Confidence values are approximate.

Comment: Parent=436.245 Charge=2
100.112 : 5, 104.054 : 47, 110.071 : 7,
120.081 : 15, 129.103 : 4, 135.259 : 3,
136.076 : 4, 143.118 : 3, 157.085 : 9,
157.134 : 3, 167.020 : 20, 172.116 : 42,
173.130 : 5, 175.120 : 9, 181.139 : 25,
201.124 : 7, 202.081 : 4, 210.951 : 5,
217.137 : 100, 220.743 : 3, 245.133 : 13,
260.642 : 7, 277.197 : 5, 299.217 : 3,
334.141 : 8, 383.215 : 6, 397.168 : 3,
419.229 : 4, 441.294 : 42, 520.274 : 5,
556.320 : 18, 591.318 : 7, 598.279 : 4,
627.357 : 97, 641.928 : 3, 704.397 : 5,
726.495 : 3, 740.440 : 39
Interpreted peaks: {"y1 +R[Label:13C(6)]": 181.14, "y3 +FL": 441.29, "y4 +D": 556.32, "y5 +A": 627.36, "y6 +I": 740.44, "b2 +MI": 245.13, "y2-NH3": 277.20, "a2": 217.14, "internal-ADF": 334.14, "immonium M": 104.05, "immonium F": 120.08}
Leading candidate: MIADFLR[Label:13C(6)]
Est. probability: 50%
Other candidates: MLADFLR[Label:13C(6)], probability 50%
Leucine and isoleucine cannot be told apart here.
Measured neutral mass: 870.475 Da

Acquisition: organism=Homo sapiens. The protein sample was treated with trypsin for digestion. Instrument = Q Exactive; fragmentation = HCD.